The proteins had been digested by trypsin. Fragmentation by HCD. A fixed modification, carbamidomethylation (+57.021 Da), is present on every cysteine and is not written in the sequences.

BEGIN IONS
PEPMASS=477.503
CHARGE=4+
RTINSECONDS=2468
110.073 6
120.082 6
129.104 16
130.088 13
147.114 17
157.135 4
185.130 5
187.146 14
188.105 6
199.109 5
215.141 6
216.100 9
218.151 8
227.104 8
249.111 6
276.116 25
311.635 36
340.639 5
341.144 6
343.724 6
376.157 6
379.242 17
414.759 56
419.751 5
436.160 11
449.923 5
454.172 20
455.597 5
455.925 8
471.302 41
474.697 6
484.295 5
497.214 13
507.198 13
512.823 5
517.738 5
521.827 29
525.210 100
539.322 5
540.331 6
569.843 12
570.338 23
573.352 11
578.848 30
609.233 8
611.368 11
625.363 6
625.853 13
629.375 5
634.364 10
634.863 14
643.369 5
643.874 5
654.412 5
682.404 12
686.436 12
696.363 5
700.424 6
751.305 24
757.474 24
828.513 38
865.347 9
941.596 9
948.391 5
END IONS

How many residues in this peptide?
Peptide length = 19 residues.

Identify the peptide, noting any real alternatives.
GGSHDAPENTLAAIRQAAK - very strong

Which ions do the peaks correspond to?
[(110.073, "immonium H"), (129.104, "y1-H2O"), (130.088, "y1-NH3"), (147.114, "y1"), (157.135, "int. LA-CO"), (185.130, "int. LA"), (187.146, "int. TL-CO"), (188.105, "int. NT-CO"), (199.109, "int. PE-CO"), (215.141, "int. TL"), (216.100, "int. NT"), (218.151, "y2"), (227.104, "int. PE"), (311.635, "b7++"), (343.724, "y6++"), (376.157, "b8++"), (379.242, "y7++"), (414.759, "y8++"), (436.160, "b5-H2O"), (454.172, "b5"), (471.302, "y9++"), (474.697, "b10-H2O++"), (497.214, "a6"), (507.198, "b6-H2O"), (512.823, "y10-H2O++"), (521.827, "y10++"), (525.210, "b6"), (569.843, "y11-H2O++"), (570.338, "y11-NH3++"), (573.352, "y5"), (578.848, "y11++"), (634.364, "y12-H2O++"), (634.863, "y12-NH3++"), (643.369, "y12++"), (643.874, "y12++ isotope"), (686.436, "y6"), (751.305, "b8"), (757.474, "y7"), (828.513, "y8"), (865.347, "b9"), (941.596, "y9"), (948.391, "b10-H2O")]

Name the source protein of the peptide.
Glycerophosphodiester phosphodiesterase 1 (GDE1, Q9NZC3), residues 72 to 90.